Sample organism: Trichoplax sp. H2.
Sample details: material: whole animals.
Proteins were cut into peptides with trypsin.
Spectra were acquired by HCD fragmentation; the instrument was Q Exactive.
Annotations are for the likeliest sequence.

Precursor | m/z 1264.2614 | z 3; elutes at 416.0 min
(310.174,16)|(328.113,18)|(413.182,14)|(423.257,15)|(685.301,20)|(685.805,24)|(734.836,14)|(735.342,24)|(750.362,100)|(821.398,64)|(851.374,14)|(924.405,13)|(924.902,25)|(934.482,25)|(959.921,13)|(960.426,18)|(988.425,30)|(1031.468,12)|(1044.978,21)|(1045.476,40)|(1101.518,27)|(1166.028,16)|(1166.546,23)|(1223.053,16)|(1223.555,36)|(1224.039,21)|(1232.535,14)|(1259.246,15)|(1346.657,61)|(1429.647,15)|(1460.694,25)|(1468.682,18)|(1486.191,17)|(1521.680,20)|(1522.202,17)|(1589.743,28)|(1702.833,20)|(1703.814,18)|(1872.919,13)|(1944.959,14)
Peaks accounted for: y6 750.362, y7 821.398, y11 1346.657, b18++ 13C 1045.476, b21++ 13C 1223.555, b17++ 988.425, y13 1589.743, y8 934.482, y12 1460.694, b15++ 13C 924.902, b11++ 13C 685.805, b12++ 13C 735.342, b18++ 1044.978, y14 1702.833, b11++ 685.301, PDD internal 328.113, b16++ 13C 960.426, b20++ 1166.028, y2 310.174, b21++ 1223.053, y3 423.257, b14-NH3++ 851.374, PWE internal 413.182, b12++ 734.836, b10 1232.535, b15++ 924.405, y16 1872.919, b16++ 959.921
What it could be:
#1 KPWSIDENMMHVSYEAGLLENPWEIAPDDLYK [high, 99%]
Molecular formula: C172H252N40O53S2
Theoretical neutral mass: 3789.7695 Da
Protein: Argininosuccinate synthase (TRIADDRAFT_21771, B3RNC9)
Protein positions: 178-209
Observed mass: 3789.762 Da
Stretches of unproven order: K1-M10, S13-E15, P22-E24, P27-D29, Y31-K32